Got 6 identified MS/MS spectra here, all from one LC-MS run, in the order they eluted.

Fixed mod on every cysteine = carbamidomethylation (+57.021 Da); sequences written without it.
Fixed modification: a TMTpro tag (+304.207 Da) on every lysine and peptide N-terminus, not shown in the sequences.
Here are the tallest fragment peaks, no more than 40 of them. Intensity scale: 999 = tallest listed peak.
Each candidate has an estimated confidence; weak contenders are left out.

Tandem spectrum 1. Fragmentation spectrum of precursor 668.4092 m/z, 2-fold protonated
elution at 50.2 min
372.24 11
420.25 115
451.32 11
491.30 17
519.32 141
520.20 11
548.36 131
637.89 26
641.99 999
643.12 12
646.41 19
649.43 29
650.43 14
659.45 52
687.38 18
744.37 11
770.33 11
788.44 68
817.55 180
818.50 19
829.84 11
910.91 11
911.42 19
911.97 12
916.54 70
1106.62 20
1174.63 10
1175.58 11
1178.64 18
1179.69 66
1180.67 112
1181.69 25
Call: DVPATPK (high)
Cleavages seen: 5 of 6; Source protein: MucB/RseB N-terminal domain-containing protein (KY5_4729, A0A291QE18); Species: Streptomyces formicae; Measured neutral mass: 1334.804 Da
Assigned peaks: 420.25 -> b1 | 451.32 -> y1 | 519.32 -> b2 | 520.20 -> b2 M+1 | 548.36 -> y2 | 649.43 -> y3 | 650.43 -> y3 M+1 | 687.38 -> b4 | 788.44 -> b5 | 817.55 -> y5 | 818.50 -> y5 M+1 | 916.54 -> y6

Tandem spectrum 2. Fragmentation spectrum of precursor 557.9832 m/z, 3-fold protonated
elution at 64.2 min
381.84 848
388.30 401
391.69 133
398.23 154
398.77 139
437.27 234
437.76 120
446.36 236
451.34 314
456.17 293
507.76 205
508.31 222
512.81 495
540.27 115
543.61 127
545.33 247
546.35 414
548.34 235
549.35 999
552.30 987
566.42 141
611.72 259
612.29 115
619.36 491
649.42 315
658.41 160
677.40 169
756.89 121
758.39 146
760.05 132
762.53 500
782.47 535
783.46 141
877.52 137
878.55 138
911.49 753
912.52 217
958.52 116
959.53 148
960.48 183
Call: ITATADHLEQLR (fairly high)
Cleavages seen: 4 of 11; Source protein: glutamate-1-semialdehyde 2,1-aminomutase (KY5_4566, A0A291QDM9); Species: Streptomyces formicae; Measured neutral mass: 1670.928 Da
Assigned peaks: 398.23 -> y6(2+) or y3-H2O | 456.17 -> y7(2+) | 507.76 -> b7(2+) | 545.33 -> y4 | 552.30 -> parent-H2O(3+) | 658.41 -> y5 | 762.53 -> b5 | 877.52 -> b6

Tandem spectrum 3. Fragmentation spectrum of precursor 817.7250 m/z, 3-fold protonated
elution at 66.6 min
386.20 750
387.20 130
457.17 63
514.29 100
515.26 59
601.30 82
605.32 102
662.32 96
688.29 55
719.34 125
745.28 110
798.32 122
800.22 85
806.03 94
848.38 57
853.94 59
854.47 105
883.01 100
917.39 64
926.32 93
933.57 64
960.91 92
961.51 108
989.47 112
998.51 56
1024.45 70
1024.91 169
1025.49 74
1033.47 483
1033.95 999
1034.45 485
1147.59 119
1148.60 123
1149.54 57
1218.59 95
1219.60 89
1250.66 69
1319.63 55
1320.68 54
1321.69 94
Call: EQQGWDVATSGGWGSSGAPGGR (fairly high)
Cleavages seen: 10 of 21; Source protein: Uncharacterized protein (KY5_6476c, A0A291QJ32); Species: Streptomyces formicae; Measured neutral mass: 2450.153 Da
Assigned peaks: 386.20 -> y4 | 387.20 -> y4 M+1 | 457.17 -> y5 | 514.29 -> y6 | 601.30 -> y7 | 662.32 -> a3 | 688.29 -> y8 | 719.34 -> a4 | 745.28 -> y9 | 853.94 -> b13(2+) | 926.32 -> b15(2+) | 933.57 -> b5 | 960.91 -> b16-H2O(2+) or b16-NH3(2+) | 1024.45 -> b18-H2O(2+) | 1033.95 -> b18(2+) | 1147.59 -> b7 | 1218.59 -> b8 | 1219.60 -> b8 M+1 | 1319.63 -> b9 | 1320.68 -> b9 M+1

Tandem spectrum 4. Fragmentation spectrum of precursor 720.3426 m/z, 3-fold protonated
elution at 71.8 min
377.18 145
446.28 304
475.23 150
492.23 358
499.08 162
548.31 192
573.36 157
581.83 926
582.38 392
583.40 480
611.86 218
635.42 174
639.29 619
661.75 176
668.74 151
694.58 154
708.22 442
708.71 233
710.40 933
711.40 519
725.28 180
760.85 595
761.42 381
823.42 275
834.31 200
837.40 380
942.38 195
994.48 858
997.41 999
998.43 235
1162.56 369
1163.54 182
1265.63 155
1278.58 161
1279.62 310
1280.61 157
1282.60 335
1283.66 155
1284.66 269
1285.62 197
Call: GWSSDCPAGNLAFDTTR (high)
Cleavages seen: 12 of 16; Source protein: Large secreted protein (KY5_7925, A0A291QN84); Species: Streptomyces formicae; Measured neutral mass: 2158.006 Da
Assigned peaks: 377.18 -> y3 | 475.23 -> y4-NH3 | 492.23 -> y4 | 548.31 -> b2 | 581.83 -> y11(2+) | 583.40 -> b8(2+) | 611.86 -> b9(2+) | 635.42 -> b3 | 639.29 -> y5 | 661.75 -> y12(2+) | 668.74 -> b10(2+) | 710.40 -> y6 | 711.40 -> y6 M+1 | 725.28 -> b11(2+) | 760.85 -> b12(2+) | 823.42 -> y7 | 834.31 -> b13(2+) | 837.40 -> b5 | 942.38 -> b15(2+) | 994.48 -> y9 | 997.41 -> b6 | 998.43 -> b6 M+1 | 1162.56 -> y11 | 1163.54 -> y11 M+1

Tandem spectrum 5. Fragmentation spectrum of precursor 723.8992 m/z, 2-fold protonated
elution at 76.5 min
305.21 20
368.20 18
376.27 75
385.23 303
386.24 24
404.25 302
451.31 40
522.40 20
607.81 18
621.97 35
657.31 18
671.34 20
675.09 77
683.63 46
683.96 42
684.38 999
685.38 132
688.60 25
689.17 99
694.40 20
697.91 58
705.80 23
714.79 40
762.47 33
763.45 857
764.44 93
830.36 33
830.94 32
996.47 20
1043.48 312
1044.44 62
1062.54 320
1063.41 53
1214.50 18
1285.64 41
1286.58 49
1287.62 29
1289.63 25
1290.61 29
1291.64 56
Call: VPFDPSDPLR (fairly high)
Cleavages seen: 3 of 9; Source protein: Peptidase S45, penicillin amidase (KY5_0653c, A0A291Q1Q8); Species: Streptomyces formicae; Measured neutral mass: 1445.784 Da
Assigned peaks: 368.20 -> y3-NH3 | 376.27 -> a1 | 385.23 -> y3 | 386.24 -> y3 M+1 | 404.25 -> b1 | 684.38 -> y6 | 685.38 -> y6 M+1 | 714.79 -> parent-H2O(2+) | 763.45 -> b4 | 764.44 -> b4 M+1 | 1043.48 -> y9 | 1062.54 -> b7 | 1063.41 -> b7 M+1

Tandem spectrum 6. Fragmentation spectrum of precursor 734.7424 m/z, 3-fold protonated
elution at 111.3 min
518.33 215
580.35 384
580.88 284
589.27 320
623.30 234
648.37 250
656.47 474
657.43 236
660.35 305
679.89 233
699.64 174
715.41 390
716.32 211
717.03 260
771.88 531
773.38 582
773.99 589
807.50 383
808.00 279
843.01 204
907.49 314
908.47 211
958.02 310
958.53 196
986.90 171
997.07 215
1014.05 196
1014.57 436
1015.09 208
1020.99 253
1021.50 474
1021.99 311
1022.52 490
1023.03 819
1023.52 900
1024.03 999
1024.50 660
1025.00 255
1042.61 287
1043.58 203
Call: CTDLLPQLLALAADEVR (fairly high)
Cleavages seen: 8 of 16; Source protein: Lipase/acylhydrolase, putative (KY5_1152c, A0A291Q330); Species: Streptomyces formicae; Measured neutral mass: 2201.205 Da
Assigned peaks: 518.33 -> y4 | 589.27 -> y5 | 623.30 -> b8(2+) | 648.37 -> y12(2+) | 660.35 -> y6 | 679.89 -> b9(2+) | 715.41 -> b10(2+) | 771.88 -> b11(2+) | 773.38 -> y7 | 807.50 -> b12(2+) | 843.01 -> b13(2+) | 907.49 -> b5 | 908.47 -> b5 M+1 | 1014.57 -> b16(2+)

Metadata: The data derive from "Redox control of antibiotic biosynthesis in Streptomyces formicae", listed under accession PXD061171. Species: Streptomyces formicae. Sample conditions: material: whole-cell biomass; medium: SFM agar; time: 5 days growth. Proteolysis was carried out with trypsin. The instrument in this experiment was Orbitrap Eclipse; ions were fragmented by CID. Fragment tolerance: 0.5 m/z.